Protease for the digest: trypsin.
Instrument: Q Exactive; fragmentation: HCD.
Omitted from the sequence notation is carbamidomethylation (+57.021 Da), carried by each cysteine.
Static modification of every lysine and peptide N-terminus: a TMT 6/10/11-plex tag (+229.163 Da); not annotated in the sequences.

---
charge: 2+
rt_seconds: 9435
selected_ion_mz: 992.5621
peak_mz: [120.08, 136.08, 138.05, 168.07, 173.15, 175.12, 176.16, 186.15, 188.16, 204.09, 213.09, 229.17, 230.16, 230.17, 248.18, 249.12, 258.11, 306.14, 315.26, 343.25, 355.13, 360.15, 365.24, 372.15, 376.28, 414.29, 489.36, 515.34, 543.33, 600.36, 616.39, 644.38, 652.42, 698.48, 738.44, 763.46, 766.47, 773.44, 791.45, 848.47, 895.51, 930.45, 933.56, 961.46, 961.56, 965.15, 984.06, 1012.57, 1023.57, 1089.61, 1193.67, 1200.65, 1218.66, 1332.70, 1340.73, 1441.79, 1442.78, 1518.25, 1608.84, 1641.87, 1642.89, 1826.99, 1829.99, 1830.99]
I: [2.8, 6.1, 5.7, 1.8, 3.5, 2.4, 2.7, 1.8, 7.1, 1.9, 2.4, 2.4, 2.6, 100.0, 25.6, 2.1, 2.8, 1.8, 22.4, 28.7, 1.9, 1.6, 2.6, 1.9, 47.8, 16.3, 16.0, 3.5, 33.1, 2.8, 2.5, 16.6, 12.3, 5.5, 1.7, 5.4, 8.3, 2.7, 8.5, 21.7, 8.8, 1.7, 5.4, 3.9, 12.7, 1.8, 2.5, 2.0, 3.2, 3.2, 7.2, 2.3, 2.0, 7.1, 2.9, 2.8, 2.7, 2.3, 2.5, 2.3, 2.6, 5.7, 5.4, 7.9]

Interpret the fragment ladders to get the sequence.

Since the precursor at m/z 992.5621 has charge 2+, its neutral mass is 1983.110 Da.

y-ion ladder, read starting at the C-terminus, from H2O plus a proton (19.018):
y1 376.28: +357.26 = K(+229.16)
y2 489.36: +113.08 = L/I
y3 652.42: +163.06 = Y
y4 766.47: +114.05 = N
y5 895.51: +129.04 = E
y6 1023.57: +128.06 = Q
y8 1193.67: +170.10 = possibly A + V, or G + L/I (order not shown)
y9 1340.73: +147.06 = F
y10 1441.79: +101.06 = T
y12 1641.87: +200.08 = possibly A + E (order not shown)
End of the y ladder to MH+: 342.25 = L/I with the terminal +229.16

b fragments, read from the N-terminus, starting with one proton (1.007):
b1 343.25: +342.24 = L/I with the terminal +229.16
b2 414.29: +71.04 = A
b3 543.33: +129.04 = E
b4 644.38: +101.05 = T
b5 791.45: +147.07 = F
b6 848.47: +57.02 = G
b7 961.56: +113.09 = L/I
b8 1089.61: +128.05 = Q
b9 1218.66: +129.05 = E
b10 1332.70: +114.04 = N
b12 1608.84: +276.14 = possibly L/I + Y (order not shown)
Last b ion to whole peptide (MH+, less water): 357.27 = K(+229.16)

With a calculated mass of 1983.108 Da, IAETFGLQENYIK is the matched peptide. The mass differences alone cannot distinguish L from I.

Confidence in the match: 0.99
Identified fragments: 376.28: y1; 489.36: y2; 652.42: y3; 766.47: y4; 895.51: y5; 1023.57: y6; 1193.67: y8; 1340.73: y9; 1441.79: y10; 1641.87: y12; 343.25: b1; 414.29: b2; 543.33: b3; 644.38: b4; 791.45: b5; 848.47: b6; 961.56: b7; 1089.61: b8; 1218.66: b9; 1332.70: b10; 1608.84: b12; 773.44: b5-H2O; 1200.65: b9-H2O; 315.26: a1; 515.34: a3; 616.39: a4; 763.46: a5; 933.56: a7; 249.12: int. TF; 258.11: int. QE; 306.14: int. TFG; 372.15: int. QEN; 120.08: F immonium; 136.08: Y immonium; 230.17: cleaved tag; 1642.89: y12 iso1